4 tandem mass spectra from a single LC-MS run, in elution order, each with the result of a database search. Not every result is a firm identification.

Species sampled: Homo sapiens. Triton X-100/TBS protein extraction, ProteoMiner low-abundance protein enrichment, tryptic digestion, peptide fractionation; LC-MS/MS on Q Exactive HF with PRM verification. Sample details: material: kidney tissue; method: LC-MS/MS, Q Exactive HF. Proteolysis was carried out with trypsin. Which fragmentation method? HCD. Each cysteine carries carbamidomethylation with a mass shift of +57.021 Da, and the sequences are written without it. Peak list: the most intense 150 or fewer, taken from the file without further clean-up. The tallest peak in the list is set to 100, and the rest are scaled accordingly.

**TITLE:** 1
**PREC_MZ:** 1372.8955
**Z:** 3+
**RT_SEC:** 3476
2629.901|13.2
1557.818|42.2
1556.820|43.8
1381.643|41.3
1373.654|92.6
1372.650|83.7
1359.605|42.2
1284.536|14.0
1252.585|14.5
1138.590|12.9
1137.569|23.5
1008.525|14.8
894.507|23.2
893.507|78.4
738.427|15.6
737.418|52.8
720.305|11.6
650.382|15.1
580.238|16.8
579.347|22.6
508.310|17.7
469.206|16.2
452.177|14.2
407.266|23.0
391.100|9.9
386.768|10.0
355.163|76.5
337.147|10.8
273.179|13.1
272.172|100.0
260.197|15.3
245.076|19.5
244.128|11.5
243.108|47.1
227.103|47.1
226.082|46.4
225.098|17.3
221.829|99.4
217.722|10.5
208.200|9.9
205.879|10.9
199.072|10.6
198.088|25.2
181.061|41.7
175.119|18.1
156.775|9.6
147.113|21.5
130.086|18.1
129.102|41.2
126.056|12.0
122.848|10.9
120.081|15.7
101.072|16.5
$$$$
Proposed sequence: QNPEQSADEDAEKNEEDSEGSSDEDEDEDGVSAATFLK (prob. 90%)
Elemental formula: C163H246N44O81
Mass error: +4.0 ppm
Observed mass: 4115.665 Da
Identified fragments:
mz,ion
101.07,a1
120.08,imm(F)
129.10,y1-H2O
130.09,y1-NH3
147.11,y1
225.10,b2-H2O
226.08,b2-NH3
227.10,internal PE
243.11,b2
244.13,internal GVS
245.08,internal DE
260.20,y2
407.27,y3
452.18,b4-NH3
469.21,b4
508.31,y4
579.35,y5
580.24,b5-NH3
650.38,y6
737.42,y7
738.43,y7+i
893.51,y9
894.51,y9+i
1008.53,y10
1137.57,y11
1252.59,y12
1381.64,y13

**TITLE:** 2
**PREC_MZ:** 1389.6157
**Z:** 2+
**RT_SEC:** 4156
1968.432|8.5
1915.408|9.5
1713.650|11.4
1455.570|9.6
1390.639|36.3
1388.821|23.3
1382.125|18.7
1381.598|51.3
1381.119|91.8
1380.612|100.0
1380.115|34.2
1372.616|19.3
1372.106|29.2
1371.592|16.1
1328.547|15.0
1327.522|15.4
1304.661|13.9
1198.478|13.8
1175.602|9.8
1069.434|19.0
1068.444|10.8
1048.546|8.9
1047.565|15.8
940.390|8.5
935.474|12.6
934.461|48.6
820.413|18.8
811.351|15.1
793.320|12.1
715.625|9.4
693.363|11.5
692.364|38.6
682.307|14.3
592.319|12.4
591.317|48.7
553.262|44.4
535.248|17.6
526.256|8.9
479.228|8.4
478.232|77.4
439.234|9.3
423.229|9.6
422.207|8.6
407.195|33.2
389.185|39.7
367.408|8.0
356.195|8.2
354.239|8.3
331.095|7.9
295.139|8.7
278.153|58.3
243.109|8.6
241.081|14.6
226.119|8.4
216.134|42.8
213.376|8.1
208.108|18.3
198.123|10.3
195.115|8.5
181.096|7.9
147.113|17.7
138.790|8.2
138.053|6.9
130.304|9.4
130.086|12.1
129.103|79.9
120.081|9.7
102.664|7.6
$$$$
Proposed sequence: QPSKEEEEEEEEEQLNQTLAEMK isolated at M+1 (prob. 90%)
Elemental formula: C113H181N29O50S
Protein: pre-rRNA 2'-O-ribose RNA methyltransferase FTSJ3 (FTSJ3, Q8IY81)
Observed mass: 2777.217 Da (M+1 peak)
Identified fragments:
mz,ion
129.10,y1-H2O
130.09,y1-NH3
147.11,y1
198.12,a2
208.11,b2-H2O
216.13,internal SK
226.12,b2
243.11,internal NQ
278.15,y2
295.14,b3-H2O
356.20,internal QLN
389.19,y3-H2O
407.20,y3
423.23,b4-H2O
478.23,y4
553.26,b5-NH3
591.32,y5
592.32,y5+i
682.31,b6-NH3
692.36,y6
693.36,y6+i
811.35,b7-NH3
820.41,y7
934.46,y8
940.39,b8-NH3
1068.44,b9-H2O
1069.43,b9-NH3
1175.60,y10
1198.48,b10-NH3
1304.66,y11
1327.52,b11-NH3
1380.12,precursor-H2O²⁺
1380.61,precursor-NH3²⁺
1381.12,precursor-NH3²⁺+i
1455.57,b12-H2O
1713.65,b14-NH3

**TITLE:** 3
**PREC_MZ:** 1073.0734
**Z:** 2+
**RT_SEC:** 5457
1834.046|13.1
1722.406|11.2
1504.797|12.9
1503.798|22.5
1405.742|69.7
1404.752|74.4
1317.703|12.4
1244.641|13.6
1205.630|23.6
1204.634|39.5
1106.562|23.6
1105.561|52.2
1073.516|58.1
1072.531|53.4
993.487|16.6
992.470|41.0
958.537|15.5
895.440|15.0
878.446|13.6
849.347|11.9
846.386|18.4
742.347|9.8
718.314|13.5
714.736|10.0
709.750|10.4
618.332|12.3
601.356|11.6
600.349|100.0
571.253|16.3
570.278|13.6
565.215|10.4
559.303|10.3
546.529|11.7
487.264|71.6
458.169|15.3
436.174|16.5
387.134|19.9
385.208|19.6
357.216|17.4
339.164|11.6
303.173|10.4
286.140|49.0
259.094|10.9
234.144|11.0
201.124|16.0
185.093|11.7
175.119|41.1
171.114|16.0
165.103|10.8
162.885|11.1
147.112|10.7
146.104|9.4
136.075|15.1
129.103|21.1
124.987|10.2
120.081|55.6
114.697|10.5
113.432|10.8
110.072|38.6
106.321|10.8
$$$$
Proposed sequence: GIDVQQVSLVINYDLPTNR isolated at M+1 (prob. 90%)
Elemental formula: C94H154N26O31
Observed mass: 2144.132 Da (M+1 peak)
Identified fragments:
mz,ion
136.08,imm(Y)
171.11,b2
175.12,y1
201.12,internal SL
286.14,b3
357.22,a4
385.21,b4
487.26,y4
600.35,y5
601.36,y5+i
878.45,y7
992.47,y8
1105.56,y9
1106.56,y9+i
1204.63,y10
1205.63,y10+i
1317.70,y11
1404.75,y12
1503.80,y13
1504.80,y13+i

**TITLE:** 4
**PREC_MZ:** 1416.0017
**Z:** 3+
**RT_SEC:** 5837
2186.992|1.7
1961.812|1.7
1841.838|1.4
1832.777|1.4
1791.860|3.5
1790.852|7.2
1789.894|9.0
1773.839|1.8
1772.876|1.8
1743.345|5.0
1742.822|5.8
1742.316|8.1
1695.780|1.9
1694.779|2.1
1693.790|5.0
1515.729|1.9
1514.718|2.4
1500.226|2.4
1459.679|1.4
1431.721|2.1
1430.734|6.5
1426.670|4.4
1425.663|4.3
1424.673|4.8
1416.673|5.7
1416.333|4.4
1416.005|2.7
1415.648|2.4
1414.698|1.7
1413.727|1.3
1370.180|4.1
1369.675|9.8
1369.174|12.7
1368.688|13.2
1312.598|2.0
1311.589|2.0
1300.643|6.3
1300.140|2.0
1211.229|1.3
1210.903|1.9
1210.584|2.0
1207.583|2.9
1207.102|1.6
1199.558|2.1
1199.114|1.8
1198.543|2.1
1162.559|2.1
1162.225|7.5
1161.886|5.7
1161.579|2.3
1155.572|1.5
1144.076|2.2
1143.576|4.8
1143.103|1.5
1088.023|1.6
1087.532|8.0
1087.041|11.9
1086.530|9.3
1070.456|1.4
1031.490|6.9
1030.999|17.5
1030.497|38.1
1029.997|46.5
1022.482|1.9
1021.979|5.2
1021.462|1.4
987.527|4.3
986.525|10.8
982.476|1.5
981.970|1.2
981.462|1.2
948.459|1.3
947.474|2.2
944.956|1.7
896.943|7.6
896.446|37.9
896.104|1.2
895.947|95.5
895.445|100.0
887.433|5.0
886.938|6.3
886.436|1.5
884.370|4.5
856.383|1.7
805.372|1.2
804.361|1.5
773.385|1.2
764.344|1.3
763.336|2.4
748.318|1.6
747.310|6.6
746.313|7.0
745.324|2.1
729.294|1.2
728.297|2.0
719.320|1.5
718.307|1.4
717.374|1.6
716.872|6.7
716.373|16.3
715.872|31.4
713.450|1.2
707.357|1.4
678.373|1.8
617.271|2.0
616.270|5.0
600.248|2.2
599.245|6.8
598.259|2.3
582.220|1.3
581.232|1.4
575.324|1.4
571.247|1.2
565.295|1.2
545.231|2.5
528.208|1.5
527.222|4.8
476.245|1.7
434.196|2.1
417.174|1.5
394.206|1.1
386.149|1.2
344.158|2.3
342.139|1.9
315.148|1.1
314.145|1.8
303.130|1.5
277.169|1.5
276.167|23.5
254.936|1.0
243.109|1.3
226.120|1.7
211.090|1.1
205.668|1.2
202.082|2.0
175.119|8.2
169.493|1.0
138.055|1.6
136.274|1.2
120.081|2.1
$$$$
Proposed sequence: SNTGGQAFPQCVFDHWQ[Deamidated]ILPGDPFDNSSRPSQVVAETR (prob. 50%); or SNTGGQAFPQCVFDHWQILPGDPFDNSSRPSQVVAETR isolated at M+1 (prob. 40%); or SNTGGQAFPQ[Deamidated]CVFDHWQILPGDPFDNSSRPSQVVAETR (prob. 10%)
Protein: Elongation factor 2 (EEF2, P13639)
Observed mass: 4244.983 Da
Identified fragments (top candidate):
mz,ion
120.08,imm(F)
175.12,y1
202.08,b2
226.12,internal PQ
243.11,internal GGQ
276.17,y2
277.17,y2+i
303.13,b3
314.15,internal GGQA
342.14,b4-H2O
344.16,internal TGGQ
386.15,internal PQC
417.17,b5
476.25,y4
527.22,b6-H2O
528.21,b6-NH3
545.23,b6
575.32,y5
598.26,b7-H2O
599.25,b7-NH3
600.25,b7-NH3+i
616.27,b7
617.27,b7+i
707.36,y13-NH3²⁺
715.87,y13²⁺
716.37,y13²⁺+i
716.87,y13²⁺+2i
717.37,y13²⁺+3i
745.32,b8-H2O
746.31,b8-NH3
747.31,internal PQCVFD
748.32,internal PQCVFD+i
763.34,b8
764.34,b8+i
773.39,y14²⁺
886.44,y16-H2O²⁺
886.94,y16-NH3²⁺
887.43,y16-NH3²⁺+i
895.45,y16²⁺
895.95,y16²⁺+i
896.45,y16²⁺+2i
896.94,y16²⁺+3i
981.46,y18²⁺
981.97,y18²⁺+i
982.48,y18²⁺+2i
986.53,y9
987.53,y9+i
1030.00,y19²⁺
1030.50,y19²⁺+i
1031.00,y19²⁺+2i
1086.53,y20²⁺
1087.04,y20²⁺+i
1207.58,y22²⁺
1300.64,y23²⁺
1413.73,y13-NH3
1426.67,y25²⁺
1430.73,y13
1500.23,y26²⁺
1693.79,y29²⁺
1742.32,y30²⁺
1742.82,y30²⁺+i
1772.88,y16-NH3
1789.89,y16
1832.78,b16
1961.81,b17